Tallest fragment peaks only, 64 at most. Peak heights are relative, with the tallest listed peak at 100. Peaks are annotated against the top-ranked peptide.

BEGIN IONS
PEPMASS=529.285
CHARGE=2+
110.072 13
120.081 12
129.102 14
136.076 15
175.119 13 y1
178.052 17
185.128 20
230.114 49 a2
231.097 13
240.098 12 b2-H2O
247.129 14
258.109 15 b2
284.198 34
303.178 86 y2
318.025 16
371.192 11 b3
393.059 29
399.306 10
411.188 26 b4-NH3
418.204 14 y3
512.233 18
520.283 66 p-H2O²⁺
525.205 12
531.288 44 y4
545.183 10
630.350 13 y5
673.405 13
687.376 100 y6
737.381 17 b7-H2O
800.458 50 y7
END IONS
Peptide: QEIGVLDQR
Est. probability: 0.99
Could also be: none close
Molecular formula: C44H76N14O16
Theoretical neutral mass: 1056.5564 Da
Explained intensity: 67%
Backbone bonds with an ion: 7 of 8
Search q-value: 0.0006
Organism: Homo sapiens
Neutral mass: 1056.555 Da
Peptide ends: one end was not made by the enzyme
Stretches of unproven order: Q1-E2

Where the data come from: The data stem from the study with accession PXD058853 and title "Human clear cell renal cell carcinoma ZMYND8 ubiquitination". This one is from Homo sapiens. Experimental condition: strain: HEK293T; material: cell lysate immunoprecipitate; genotype: overexpression of tagged ZMYND8, ubiquitin and SPOP. Peptides were produced with trypsin as the protease. These spectra were measured on LTQ Orbitrap Elite. These are deconvoluted peaks, so an ion of higher charge, the precursor included, can appear at its 1+ m/z.